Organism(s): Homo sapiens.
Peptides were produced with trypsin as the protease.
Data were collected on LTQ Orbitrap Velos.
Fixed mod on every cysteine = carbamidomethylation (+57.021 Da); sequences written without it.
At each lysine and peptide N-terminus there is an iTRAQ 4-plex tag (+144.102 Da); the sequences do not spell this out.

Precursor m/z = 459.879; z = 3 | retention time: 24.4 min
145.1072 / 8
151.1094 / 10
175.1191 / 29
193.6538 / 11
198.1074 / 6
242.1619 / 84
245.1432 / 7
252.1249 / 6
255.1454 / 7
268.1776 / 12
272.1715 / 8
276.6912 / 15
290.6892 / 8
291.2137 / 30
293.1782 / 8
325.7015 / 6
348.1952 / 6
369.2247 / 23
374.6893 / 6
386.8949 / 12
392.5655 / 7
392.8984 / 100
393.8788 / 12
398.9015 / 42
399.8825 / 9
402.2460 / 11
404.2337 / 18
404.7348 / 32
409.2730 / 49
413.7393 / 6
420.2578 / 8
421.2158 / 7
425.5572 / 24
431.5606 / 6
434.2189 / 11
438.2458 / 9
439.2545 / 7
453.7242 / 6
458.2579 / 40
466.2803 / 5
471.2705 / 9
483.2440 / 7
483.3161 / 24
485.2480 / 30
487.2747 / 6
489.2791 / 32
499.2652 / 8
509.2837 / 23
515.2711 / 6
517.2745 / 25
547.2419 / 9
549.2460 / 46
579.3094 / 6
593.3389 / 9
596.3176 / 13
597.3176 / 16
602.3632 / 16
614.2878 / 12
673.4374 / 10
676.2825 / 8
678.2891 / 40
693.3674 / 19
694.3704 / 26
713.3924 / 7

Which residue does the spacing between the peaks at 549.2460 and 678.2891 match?
The peaks are 129.0431 apart, matching glutamate (E) with residue mass 129.0426.

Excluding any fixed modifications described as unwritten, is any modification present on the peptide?
Yep: oxidation on M2 and phosphorylation on S7.

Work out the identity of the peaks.
291.21 (y1), 420.26 (y2), 434.22 (b3), 549.25 (b4), 678.29 (b5), 402.25 (y2-H2O), 489.28 (y3-H3PO4), 245.14 (y3-H3PO4++), 602.36 (y4-H3PO4), 485.25 (b4-CH4SO), 614.29 (b5-CH4SO)

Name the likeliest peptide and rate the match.
AM[+15.9949]ADELS[+79.9663]EK (confidence 99%)